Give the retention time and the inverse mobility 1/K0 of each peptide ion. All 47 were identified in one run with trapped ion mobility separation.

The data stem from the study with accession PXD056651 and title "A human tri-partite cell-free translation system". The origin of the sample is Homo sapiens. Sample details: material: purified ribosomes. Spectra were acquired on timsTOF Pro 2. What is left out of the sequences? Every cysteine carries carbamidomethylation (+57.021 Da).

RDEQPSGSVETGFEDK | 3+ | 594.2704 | 29.3 min | 0.818
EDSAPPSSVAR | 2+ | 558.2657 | 17.1 min | 0.862
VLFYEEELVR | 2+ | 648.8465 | 77.3 min | 0.957
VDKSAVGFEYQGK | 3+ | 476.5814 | 43.0 min | 0.750
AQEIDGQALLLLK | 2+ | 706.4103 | 84.8 min | 0.995
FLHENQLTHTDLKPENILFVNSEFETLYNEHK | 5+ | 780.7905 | 89.3 min | 1.028
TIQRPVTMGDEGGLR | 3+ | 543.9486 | 39.5 min | 0.795
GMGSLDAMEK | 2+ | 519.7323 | 39.7 min | 0.818
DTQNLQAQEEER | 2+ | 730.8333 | 19.4 min | 0.942
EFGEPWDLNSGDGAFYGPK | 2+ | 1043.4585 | 88.7 min | 1.146
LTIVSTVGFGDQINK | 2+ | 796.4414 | 78.5 min | 1.067
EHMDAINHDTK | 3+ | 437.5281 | 10.1 min | 0.733
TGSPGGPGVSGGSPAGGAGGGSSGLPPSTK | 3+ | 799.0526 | 40.7 min | 1.047
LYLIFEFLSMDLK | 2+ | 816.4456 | 105.8 min | 1.079
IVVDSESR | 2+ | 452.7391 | 18.7 min | 0.796
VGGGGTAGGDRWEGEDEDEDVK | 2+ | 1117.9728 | 30.0 min | 1.166
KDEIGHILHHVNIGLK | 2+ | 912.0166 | 54.9 min | 1.150
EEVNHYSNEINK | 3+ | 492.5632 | 18.9 min | 0.754
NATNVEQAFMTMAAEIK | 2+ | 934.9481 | 104.2 min | 1.142
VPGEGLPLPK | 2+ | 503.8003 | 59.4 min | 0.872
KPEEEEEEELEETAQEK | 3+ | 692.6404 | 36.5 min | 0.932
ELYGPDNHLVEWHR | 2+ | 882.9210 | 54.8 min | 1.072
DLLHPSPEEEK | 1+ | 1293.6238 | 37.0 min | 1.541
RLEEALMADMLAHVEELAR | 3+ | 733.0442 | 104.2 min | 1.037
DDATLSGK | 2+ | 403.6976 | 11.8 min | 0.734
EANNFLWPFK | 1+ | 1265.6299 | 94.6 min | 1.540
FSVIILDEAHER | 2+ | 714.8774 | 69.8 min | 1.037
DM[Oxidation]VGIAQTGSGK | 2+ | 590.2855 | 22.9 min | 0.879
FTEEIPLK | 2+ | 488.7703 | 56.5 min | 0.820
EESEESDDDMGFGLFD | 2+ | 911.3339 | 100.7 min | 1.070
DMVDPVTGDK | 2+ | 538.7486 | 39.0 min | 0.816
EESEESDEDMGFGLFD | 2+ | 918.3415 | 100.2 min | 1.078
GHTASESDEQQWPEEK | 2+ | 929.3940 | 21.6 min | 1.068
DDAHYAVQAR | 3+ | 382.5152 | 16.8 min | 0.705
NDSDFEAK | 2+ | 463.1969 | 13.8 min | 0.796
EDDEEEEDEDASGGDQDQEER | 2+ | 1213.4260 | 15.5 min | 1.176
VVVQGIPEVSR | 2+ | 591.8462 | 56.8 min | 0.902
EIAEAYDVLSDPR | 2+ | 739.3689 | 66.9 min | 1.024
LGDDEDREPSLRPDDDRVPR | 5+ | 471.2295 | 35.8 min | 0.804
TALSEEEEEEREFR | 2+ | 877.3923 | 37.8 min | 1.089
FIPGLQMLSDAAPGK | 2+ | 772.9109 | 93.2 min | 0.998
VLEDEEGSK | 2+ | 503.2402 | 12.9 min | 0.800
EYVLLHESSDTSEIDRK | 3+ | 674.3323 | 43.9 min | 0.909
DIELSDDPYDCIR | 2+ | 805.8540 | 71.3 min | 1.038
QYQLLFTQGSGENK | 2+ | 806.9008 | 63.1 min | 1.053
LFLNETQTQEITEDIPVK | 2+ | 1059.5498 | 89.2 min | 1.203
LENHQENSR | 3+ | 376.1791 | 5.0 min | 0.713